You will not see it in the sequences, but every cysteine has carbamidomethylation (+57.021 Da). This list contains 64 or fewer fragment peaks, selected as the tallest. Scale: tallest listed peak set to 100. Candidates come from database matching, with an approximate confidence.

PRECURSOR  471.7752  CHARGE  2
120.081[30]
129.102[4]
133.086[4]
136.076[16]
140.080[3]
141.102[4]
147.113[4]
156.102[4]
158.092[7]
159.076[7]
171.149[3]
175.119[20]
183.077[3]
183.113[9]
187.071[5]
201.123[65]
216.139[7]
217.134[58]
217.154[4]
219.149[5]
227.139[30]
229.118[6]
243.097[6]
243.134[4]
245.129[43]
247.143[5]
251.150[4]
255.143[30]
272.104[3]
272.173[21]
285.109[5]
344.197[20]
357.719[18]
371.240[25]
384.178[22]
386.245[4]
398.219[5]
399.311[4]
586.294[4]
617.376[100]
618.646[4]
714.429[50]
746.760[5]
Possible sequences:
1. DLPFVVPR (confidence 98%)
Mods: none
Molecular formula: C45H71N11O11
Error: +2.5 ppm
Matched intensity: 74%
Bonds covered: 5 of 7
Protein match: Myosin-9 (MYH9, P35579)
Location: 1925-1932
Organism: Homo sapiens
Annotation: y1 = 175.12, y2 = 272.17, y3 = 371.24, y5 = 617.38, y6 = 714.43, y6++ = 357.72, b2 = 229.12, y1-NH3 = 158.09, y2-NH3 = 255.14, a2 = 201.12, int. PF-CO = 217.13, int. FV-CO = 219.15, int. PF = 245.13, int. FV = 247.14, int. PFV = 344.20, imm. F = 120.08

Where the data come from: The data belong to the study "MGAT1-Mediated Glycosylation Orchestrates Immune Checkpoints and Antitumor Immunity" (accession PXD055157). The sample is from Homo sapiens. NP-40 lysis, anti-Flag M2 immunopurification, 3×Flag peptide elution, on-bead LysC/trypsin digestion, HLB desalting; Evosep LC on CSH C18 column, Q Exactive Plus DDA (top 20, HCD). Sample conditions: strain: MDA-MB-468; material: cell lysate; extract: anti-Flag immunopurification, on-bead digest. Proteins were subjected to digestion with trypsin. Acquisition details: instrument Q Exactive Plus, fragmentation HCD.